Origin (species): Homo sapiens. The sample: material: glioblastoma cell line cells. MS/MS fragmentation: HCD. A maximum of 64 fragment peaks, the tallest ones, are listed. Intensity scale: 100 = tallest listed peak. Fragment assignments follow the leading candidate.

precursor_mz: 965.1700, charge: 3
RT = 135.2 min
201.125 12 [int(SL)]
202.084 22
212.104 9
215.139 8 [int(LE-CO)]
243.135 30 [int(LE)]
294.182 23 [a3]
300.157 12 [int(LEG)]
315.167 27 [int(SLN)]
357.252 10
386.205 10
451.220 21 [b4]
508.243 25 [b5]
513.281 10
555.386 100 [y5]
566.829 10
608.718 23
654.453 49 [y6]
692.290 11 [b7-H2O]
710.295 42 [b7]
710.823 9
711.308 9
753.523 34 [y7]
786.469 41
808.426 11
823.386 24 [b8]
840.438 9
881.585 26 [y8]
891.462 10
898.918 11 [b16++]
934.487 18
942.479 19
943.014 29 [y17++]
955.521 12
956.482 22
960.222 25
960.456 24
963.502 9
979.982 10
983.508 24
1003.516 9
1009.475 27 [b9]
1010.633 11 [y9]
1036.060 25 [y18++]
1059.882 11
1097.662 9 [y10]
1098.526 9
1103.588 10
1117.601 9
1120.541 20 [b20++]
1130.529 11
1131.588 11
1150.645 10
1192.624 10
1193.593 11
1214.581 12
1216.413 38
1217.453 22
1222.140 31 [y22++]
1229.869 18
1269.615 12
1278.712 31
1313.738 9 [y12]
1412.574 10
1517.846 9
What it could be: {"[Gln->pyro-Glu]-QPLEGSDLWSLNKEDTSEQVVPVLVK": 0.90}
Chemical formula: C129H205N31O44; Calculated monoisotopic mass: 2892.4757 Da; Precursor mass error: +4.3 ppm; Matched intensity: 51%; Backbone bonds with an ion: 12 of 25; Protein: Multidrug resistance-associated protein 1 (ABCC1, P33527); Organism: Homo sapiens